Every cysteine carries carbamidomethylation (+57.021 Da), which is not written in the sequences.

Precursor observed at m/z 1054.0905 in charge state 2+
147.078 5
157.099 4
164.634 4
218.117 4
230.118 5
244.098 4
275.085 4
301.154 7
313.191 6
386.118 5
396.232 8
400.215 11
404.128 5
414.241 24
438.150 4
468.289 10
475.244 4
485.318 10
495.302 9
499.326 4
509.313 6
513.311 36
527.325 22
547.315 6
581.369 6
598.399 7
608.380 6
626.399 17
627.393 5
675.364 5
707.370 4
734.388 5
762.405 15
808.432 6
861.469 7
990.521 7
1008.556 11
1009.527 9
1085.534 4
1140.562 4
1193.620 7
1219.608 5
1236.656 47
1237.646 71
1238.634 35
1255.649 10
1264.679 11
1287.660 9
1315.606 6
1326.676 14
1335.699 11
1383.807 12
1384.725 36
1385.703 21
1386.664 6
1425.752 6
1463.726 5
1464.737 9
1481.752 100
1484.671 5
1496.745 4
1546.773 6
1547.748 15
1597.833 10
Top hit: VTGAALIPPPGGTSLTSLGQAAQ
Confidence: very likely
Modified residues: none | Chemical formula: C92H155N25O31 | Precursor mass error: +16.3 ppm | Share of listed intensity explained: 36% | Bonds covered: 7 of 22 | Source protein: NADH dehydrogenase [ubiquinone] 1 alpha subcomplex assembly factor 3 (NDUFAF3, Q9BU61) | Location: 162-184 | Species: Homo sapiens | Observed mass: 2106.166 Da | Residues whose order the peaks leave open: V1-A5, P10-A21
Ions assigned:
147.078 5 y1
157.099 4 unassigned
164.634 4 unassigned
218.117 4 y2
230.118 5 internal TGA
244.098 4 unassigned
275.085 4 unassigned
301.154 7 internal TGAA
313.191 6 internal GAAL
386.118 5 unassigned
396.232 8 unassigned
400.215 11 b5
404.128 5 unassigned
414.241 24 unassigned
438.150 4 unassigned
468.289 10 unassigned
475.244 4 unassigned
485.318 10 a6
495.302 9 b6-H2O
499.326 4 unassigned
509.313 6 unassigned
513.311 36 b6
527.325 22 unassigned
547.315 6 unassigned
581.369 6 unassigned
598.399 7 a7
608.380 6 b7-H2O
626.399 17 b7
627.393 5 unassigned
675.364 5 unassigned
707.370 4 unassigned
734.388 5 unassigned
762.405 15 unassigned
808.432 6 unassigned
861.469 7 unassigned
990.521 7 unassigned
1008.556 11 unassigned
1009.527 9 unassigned
1085.534 4 unassigned
1140.562 4 unassigned
1193.620 7 unassigned
1219.608 5 unassigned
1236.656 47 unassigned
1237.646 71 unassigned
1238.634 35 unassigned
1255.649 10 unassigned
1264.679 11 unassigned
1287.660 9 y14
1315.606 6 unassigned
1326.676 14 unassigned
1335.699 11 unassigned
1383.807 12 unassigned
1384.725 36 y15
1385.703 21 unassigned
1386.664 6 unassigned
1425.752 6 unassigned
1463.726 5 y16-H2O
1464.737 9 y16-NH3
1481.752 100 y16
1484.671 5 unassigned
1496.745 4 unassigned
1546.773 6 unassigned
1547.748 15 unassigned
1597.833 10 unassigned

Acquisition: The specimen is from Homo sapiens. Protease for the digest: trypsin. Instrument: Q Exactive (fragmentation by HCD).